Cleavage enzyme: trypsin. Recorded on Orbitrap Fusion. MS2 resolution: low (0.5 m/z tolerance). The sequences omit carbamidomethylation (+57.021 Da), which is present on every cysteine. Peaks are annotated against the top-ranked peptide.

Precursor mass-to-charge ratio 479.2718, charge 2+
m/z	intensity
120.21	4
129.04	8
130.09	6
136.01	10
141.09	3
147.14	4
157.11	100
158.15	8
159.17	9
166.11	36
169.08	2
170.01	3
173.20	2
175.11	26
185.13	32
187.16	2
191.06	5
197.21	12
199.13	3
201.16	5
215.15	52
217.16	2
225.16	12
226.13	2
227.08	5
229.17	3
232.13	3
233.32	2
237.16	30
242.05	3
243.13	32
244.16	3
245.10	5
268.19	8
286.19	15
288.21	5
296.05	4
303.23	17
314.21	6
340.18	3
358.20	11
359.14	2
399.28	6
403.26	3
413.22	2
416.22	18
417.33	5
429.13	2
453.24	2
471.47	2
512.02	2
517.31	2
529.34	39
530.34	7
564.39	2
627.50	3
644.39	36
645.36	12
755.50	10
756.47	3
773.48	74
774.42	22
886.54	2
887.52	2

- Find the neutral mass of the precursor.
  Result 956.529 Da; calc: (m/z − 1.00728) × 2.

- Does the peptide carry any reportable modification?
  No reportable modification.

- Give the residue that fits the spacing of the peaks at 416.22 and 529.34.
  The residue mass of leucine or isoleucine (L/I) is 113.08, which matches the gap of 113.12.

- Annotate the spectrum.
  175.11 y1+ +R, 303.23 y2+ +Q, 416.22 y3+ +L, 529.34 y4+ +L, 644.39 y5+ +D, 773.48 y6+ +E, 886.54 y7+ +L, 185.13 b2+ +AL, 314.21 b3+ +E, 429.13 b4+ +D, 399.28 y3-NH3+, 157.11 a2+ or y1-H2O+, 286.19 a3+ or y2-NH3+, 755.50 y6-H2O+ or a7+, 417.33 y3+ isotope, 530.34 y4+ isotope, 645.36 y5+ isotope, 774.42 y6+ isotope

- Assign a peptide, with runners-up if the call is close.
  1) ALEDLLQR (0.99)

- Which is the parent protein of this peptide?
  Leucine-responsive regulatory protein (MSMEG_1763, A0QT97), residues 124 to 131; the same sequence is also encoded elsewhere (other genes: 1).

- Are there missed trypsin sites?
  The peptide contains none.

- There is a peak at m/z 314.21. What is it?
  The ion observed at m/z 314.21 is b3+. It represents the first 3 residues (ALE), charge 1+.